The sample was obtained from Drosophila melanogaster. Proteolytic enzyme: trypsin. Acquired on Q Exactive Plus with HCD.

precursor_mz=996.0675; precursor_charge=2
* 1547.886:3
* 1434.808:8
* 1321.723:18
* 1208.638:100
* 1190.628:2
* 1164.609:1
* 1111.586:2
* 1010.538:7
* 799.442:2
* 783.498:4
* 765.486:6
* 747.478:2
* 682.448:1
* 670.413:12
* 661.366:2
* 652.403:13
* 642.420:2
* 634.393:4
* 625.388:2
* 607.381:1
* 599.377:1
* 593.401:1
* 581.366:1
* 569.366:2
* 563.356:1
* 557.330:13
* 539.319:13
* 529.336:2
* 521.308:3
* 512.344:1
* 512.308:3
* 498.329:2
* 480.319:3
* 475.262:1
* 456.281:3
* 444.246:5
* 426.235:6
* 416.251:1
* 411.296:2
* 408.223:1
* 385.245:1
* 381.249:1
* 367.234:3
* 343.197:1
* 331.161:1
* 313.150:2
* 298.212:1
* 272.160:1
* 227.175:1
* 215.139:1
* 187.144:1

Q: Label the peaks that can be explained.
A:
internal-LL	227.175
internal-SAL	272.160
internal-ALL	298.212
b4-H2O+	313.150
b4+	331.161
internal-ASAL	343.197
internal-SALL	385.245
internal-PNPV	408.223
internal-ALLL	411.296
a5+	416.251
b5-H2O+	426.235
b5+	444.246
y4+	475.262
a6+	529.336
b6-H2O+	539.319
b6+	557.330
a7+	642.420
b7-H2O+	652.403
y12++	661.366
b7+	670.413
b8-H2O+	765.486
b8+	783.498
y7+	799.442
y9+	1010.538
y10+	1111.586
y11-H2O+	1190.628
y11+	1208.638
y12+	1321.723
y13+	1434.808
y14+	1547.886

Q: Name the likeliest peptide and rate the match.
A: TASALLLLPTPNPVQTQAR
Probability correct: 99%
Also possible: n/a

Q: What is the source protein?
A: Protein purity of essence (poe, Q9VLT5), residues 2655 to 2673.

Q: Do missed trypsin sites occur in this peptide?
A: Zero missed sites.

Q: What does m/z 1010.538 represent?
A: m/z 1010.538 is due to y9+, that is, the last 9 residues (PNPVQTQAR), charge 1+.

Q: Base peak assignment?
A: The peak at m/z 1208.638 comes from y11+, that is, the last 11 residues (PTPNPVQTQAR), charge 1+.